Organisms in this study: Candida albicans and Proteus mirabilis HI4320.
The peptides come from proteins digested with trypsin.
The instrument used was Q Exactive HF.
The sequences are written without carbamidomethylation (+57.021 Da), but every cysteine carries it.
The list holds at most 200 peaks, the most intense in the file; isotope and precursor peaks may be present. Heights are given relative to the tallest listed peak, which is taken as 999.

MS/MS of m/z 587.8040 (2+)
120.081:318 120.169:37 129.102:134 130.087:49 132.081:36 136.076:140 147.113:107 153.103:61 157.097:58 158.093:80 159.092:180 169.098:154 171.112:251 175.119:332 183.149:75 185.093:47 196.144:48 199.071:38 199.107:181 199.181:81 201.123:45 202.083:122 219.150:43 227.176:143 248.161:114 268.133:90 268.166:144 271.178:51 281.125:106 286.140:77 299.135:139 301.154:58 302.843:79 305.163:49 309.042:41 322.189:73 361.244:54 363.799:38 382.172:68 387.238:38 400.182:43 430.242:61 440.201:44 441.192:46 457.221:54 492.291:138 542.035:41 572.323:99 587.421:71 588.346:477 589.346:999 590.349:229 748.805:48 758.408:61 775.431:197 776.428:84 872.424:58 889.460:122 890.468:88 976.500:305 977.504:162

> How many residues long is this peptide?
10 amino acid residues.

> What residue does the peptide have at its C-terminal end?
It is arginine (R).

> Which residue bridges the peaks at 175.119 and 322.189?
Measured gap 147.070 versus residue mass 147.068: a match to phenylalanine (F).

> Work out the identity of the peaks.
175.119: y1
322.189: y2
492.291: y4
775.431: y6
889.460: y7
976.500: y8
199.107: b2
286.140: b3
400.182: b4
158.093: y1-NH3
305.163: y2-NH3
572.323: y5-NH3
758.408: y6-NH3
872.424: y7-NH3
268.133: b3-H2O
382.172: b4-H2O
171.112: a2
157.097: PS-CO internal
169.098: PA internal
185.093: PS internal
202.083: SN internal
268.166: PAV internal
281.125: PSN-H2O internal
299.135: PSN internal
120.081: imm F
159.092: imm W
776.428: y6 M+1
890.468: y7 M+1
977.504: y8 M+1

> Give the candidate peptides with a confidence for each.
TPSNWPAVFR 99%